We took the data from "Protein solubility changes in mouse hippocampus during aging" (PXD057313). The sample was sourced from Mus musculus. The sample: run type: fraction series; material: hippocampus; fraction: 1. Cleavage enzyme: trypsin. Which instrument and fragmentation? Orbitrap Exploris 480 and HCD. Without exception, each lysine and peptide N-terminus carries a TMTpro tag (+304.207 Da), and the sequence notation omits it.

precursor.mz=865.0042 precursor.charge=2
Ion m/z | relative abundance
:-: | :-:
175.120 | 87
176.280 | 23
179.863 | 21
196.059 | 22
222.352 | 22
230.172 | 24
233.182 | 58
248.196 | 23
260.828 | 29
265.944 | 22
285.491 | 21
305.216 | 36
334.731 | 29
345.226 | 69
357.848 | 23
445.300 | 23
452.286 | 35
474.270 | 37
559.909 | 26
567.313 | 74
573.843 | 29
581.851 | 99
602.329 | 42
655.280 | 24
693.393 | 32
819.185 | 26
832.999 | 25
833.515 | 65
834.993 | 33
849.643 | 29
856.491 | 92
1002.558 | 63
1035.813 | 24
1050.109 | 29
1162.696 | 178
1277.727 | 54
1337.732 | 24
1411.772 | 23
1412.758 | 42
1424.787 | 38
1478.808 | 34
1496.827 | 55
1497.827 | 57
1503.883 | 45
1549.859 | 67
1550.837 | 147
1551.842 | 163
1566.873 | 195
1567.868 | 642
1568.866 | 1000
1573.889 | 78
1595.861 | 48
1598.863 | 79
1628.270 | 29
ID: FDQKQELGR
Confidence in the match: 0.99
Close rivals: nothing close
Calculated mass: 1727.9816 Da
Error: +7.1 ppm
Matched intensity: 19%
Peaks accounted for: 1162.70 [y7] | 581.85 [y7 2+] | 856.49 [p-NH3 2+] | 175.12 [y1] | 567.31 [b2] | 345.23 [y3] | 1277.73 [y8] | 602.33 [y5] | 474.27 [y4] | 305.22 [whole tag] | 452.29 [b1]